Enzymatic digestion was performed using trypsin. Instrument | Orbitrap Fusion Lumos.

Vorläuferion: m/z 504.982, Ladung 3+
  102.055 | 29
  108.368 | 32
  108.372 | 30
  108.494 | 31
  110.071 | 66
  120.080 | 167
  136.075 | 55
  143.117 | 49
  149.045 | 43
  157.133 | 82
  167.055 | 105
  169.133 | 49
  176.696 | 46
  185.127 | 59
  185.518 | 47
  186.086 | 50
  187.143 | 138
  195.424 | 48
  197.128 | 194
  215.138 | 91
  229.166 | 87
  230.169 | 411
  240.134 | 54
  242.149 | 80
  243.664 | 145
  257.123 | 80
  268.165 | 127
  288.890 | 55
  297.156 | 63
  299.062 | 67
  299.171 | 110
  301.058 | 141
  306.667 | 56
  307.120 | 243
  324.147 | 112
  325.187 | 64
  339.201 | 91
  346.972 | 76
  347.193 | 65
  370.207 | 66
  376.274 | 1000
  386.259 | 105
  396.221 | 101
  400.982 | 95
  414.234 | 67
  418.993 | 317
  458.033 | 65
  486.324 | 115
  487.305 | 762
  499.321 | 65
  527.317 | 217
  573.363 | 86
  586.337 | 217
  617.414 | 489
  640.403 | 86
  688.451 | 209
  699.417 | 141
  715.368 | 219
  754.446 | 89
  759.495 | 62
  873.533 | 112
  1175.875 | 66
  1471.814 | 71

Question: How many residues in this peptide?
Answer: 13 residues in total.

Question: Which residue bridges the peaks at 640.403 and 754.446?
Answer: The gap equals 114.043 and corresponds to asparagine (N), which has a residue mass of 114.043.

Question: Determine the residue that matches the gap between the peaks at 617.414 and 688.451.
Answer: The two peaks differ by 71.037; this matches alanine (A), residue mass 71.037.

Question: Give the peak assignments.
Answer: int AI-CO (157.133) | int AI (185.127) | int NA (186.086) | a2 (187.143) | b2-H2O (197.128) | b2 (215.138) | whole tag (230.169) | int IQ (242.149) | int NAA (257.123) | b3-H2O (268.165) | int AIN (299.171) | int AAIN (370.207) | y1 (376.274) | y2-H2O (486.324) | y2-NH3 (487.305) | a6 (499.321) | b6 (527.317) | y3 (617.414) | b7 (640.403) | y4 (688.451) | b8 (754.446) | y5 (759.495) | y6 (873.533)

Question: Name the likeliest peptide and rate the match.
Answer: LTAVAAINAAIQK(tmt)
Est. probability: 99%